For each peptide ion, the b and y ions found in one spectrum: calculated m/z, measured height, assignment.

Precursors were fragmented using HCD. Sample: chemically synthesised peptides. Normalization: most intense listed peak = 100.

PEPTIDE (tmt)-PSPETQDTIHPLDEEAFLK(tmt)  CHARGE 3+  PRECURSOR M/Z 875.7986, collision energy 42
327.223 2 b1
376.276 100 y1
414.255 74 b2
489.360 56 y2
636.428 36 y3
640.350 61 b4
668.341 3 b10^2
707.465 29 y4
714.390 2 y10^2
741.398 25 b5
830.923 1 b13^2
836.508 11 y5
869.457 13 b6
895.444 1 b14^2
965.551 10 y6
984.484 69 b7
1080.578 11 y7
1085.531 41 b8
1193.661 4 y8
1198.615 12 b9
1290.714 12 y9
1335.674 2 b10

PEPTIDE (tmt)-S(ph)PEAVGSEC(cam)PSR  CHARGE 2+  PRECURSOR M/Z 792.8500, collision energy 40
175.119 49 y1
262.151 4 y2
359.204 35 y3
397.169 70 b1
519.234 60 y4
623.264 12 b3
648.277 6 y5
694.301 10 b4
792.331 46 y7
850.391 3 b6
891.399 23 y8
962.436 41 y9
1091.479 12 y10
1188.531 100 y11

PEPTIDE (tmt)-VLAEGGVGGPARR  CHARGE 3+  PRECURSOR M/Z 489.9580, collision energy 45
166.114 1 y2^2
175.119 93 y1
250.159 8 y4^2
278.669 8 y5^2
307.180 11 y6^2
329.239 76 b1
331.220 2 y2
356.714 4 y7^2
385.225 15 y8^2
402.257 2 y3
413.736 18 y9^2
442.323 95 b2
478.257 3 y10^2
499.310 5 y4
513.360 100 b3
513.776 6 y11^2
556.331 8 y5
570.318 10 y12^2
613.353 21 y6
642.402 29 b4
647.377 1 b12^2
699.424 37 b5
756.445 54 b6
769.443 2 y8
826.464 5 y9
855.514 2 b7
912.535 3 b8
955.507 3 y10
969.557 2 b9
1026.544 3 y11
1139.628 2 y12

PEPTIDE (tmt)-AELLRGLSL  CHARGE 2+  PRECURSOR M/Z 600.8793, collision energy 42
132.102 17 y1
219.134 48 y2
301.207 25 b1
386.258 1 y7^2
406.763 39 b5^2
430.250 70 b2
435.274 17 b6^2
491.816 11 b7^2
535.332 24 b8^2
543.334 100 b3
545.341 13 y5
656.418 49 b4
658.425 19 y6
771.509 24 y7
869.541 2 b6
900.551 13 y8